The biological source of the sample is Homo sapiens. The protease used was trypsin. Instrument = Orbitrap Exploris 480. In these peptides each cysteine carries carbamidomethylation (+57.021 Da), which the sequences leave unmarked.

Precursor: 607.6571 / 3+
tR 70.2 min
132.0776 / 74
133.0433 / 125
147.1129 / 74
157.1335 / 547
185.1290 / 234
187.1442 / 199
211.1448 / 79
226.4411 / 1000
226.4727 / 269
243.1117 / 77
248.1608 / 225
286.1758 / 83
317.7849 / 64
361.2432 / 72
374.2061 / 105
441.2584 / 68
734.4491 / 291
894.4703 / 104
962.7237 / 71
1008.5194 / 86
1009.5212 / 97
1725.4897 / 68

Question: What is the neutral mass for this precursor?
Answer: M = (m/z − 1.00728) × 3 = 1819.949 Da.

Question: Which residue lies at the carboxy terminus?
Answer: Lysine, i.e. K.

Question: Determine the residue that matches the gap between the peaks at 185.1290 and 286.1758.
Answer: Subtraction gives 101.0468, which matches the residue mass of threonine (T) (101.0477).

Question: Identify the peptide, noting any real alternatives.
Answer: {"AITIANQTNCPLYITK": "confident"}

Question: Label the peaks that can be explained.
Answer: 133.0433 is immonium C(cam), 147.1129 is y1, 157.1335 is a2, 185.1290 is b2, 211.1448 is int. PL, 248.1608 is y2, 286.1758 is b3, 361.2432 is y3, 374.2061 is int. PLY, 734.4491 is y6, 894.4703 is y7, 1008.5194 is y8, 1009.5212 is y8 isotope

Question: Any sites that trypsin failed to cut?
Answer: There are none.

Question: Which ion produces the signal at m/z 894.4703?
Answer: m/z: 894.4703 | Ion: y7 | Description: the last 7 residues (CPLYITK), charge 1+

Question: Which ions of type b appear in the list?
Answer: b2 and b3.